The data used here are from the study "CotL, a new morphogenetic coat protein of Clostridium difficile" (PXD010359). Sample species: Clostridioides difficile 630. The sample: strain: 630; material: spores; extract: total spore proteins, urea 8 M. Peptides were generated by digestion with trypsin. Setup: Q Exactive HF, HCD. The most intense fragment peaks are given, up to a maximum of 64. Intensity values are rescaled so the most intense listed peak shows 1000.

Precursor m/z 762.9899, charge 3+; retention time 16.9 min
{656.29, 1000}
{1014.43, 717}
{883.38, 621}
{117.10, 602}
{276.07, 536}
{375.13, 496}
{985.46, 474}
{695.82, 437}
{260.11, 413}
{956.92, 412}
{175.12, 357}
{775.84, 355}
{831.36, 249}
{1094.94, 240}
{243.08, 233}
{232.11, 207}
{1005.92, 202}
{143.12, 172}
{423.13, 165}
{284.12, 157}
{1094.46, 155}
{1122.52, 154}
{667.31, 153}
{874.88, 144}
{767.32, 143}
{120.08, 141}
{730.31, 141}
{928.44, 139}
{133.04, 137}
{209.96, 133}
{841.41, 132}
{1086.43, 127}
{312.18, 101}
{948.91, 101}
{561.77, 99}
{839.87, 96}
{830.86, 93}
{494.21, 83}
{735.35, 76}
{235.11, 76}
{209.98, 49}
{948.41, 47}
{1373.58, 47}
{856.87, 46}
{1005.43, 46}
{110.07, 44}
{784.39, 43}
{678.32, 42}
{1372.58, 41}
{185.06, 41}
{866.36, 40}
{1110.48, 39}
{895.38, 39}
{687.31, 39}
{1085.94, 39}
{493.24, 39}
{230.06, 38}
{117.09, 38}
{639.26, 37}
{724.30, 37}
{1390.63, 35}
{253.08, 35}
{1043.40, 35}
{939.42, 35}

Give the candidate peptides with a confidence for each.
#1 VC[Carbamidomethyl]DFSQC[Carbamidomethyl]GPNHGSGKPSC[Carbamidomethyl]HR	0.99

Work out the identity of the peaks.
y1: 175.12
y2: 312.18
y5: 656.29
y6: 784.39
y7: 841.41
y8: 928.44
y9: 985.46
y9++: 493.24
y10: 1122.52
y10++: 561.77
y12++: 667.31
y13: 1390.63
y13++: 695.82
y14++: 775.84
y15++: 839.87
y16++: 883.38
y17++: 956.92
y18++: 1014.43
b2: 260.11
b3: 375.13
y5-NH3: 639.26
y13-NH3++: 687.31
y14-NH3++: 767.32
y15-H2O++: 830.86
y15-NH3++: 831.36
y16-NH3++: 874.88
y17-NH3++: 948.41
y18-H2O++: 1005.43
y18-NH3++: 1005.92
y19-NH3++: 1085.94
a2: 232.11
int(FS): 235.11
int(C[Carbamidomethyl]D): 276.07
int(C[Carbamidomethyl]DF): 423.13
imm(H): 110.07
imm(F): 120.08
imm(C(cam)): 133.04
y17-NH3++ isotope: 948.91